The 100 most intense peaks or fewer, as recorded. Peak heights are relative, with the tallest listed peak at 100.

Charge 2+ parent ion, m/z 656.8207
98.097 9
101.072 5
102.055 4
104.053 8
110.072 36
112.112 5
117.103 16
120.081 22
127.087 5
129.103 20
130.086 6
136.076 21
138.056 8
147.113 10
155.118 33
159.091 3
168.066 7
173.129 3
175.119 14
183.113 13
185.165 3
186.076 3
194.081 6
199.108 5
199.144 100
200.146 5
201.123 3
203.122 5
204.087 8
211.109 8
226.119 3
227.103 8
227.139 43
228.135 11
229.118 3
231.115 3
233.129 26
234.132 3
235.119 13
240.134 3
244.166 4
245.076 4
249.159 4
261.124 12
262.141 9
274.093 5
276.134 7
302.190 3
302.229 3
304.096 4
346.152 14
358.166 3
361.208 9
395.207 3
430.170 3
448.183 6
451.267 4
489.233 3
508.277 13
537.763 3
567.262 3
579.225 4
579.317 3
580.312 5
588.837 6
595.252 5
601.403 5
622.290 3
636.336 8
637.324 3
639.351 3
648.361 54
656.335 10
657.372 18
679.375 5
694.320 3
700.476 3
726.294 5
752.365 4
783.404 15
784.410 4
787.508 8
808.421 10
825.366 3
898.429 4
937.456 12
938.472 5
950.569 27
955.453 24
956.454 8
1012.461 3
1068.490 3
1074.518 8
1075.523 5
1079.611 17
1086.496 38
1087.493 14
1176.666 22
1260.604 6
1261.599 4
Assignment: (+26.02)-TVMGDFGAFVDK
Estimated confidence: weak
Peaks accounted for: y1 at 147.113 | y2 at 262.141 | y3 at 361.208 | y4 at 508.277 | y5 at 579.317 | y6 at 636.336 | y7 at 783.404 | y8 at 898.429 | y9 at 955.453 | y10 at 1086.496 | b2 at 227.139 | y1-H2O at 129.103 | y1-NH3 at 130.086 | y10-H2O at 1068.490 | a2 at 199.144 | int FGA at 276.134 | int MGD at 304.096 | imm(M) at 104.053 | imm(F) at 120.081 | a2 isotope at 200.146 | y7 isotope at 784.410 | y9 isotope at 956.454 | y10 isotope at 1087.493

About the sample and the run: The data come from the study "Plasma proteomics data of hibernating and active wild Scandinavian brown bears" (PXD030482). The sample was prepared from Ursus arctos arctos. Recorded for this sample: material: blood plasma (EDTA); extract: 50K MWCO filter permeate. The proteins had been digested by trypsin. Instrument: Q Exactive HF, HCD.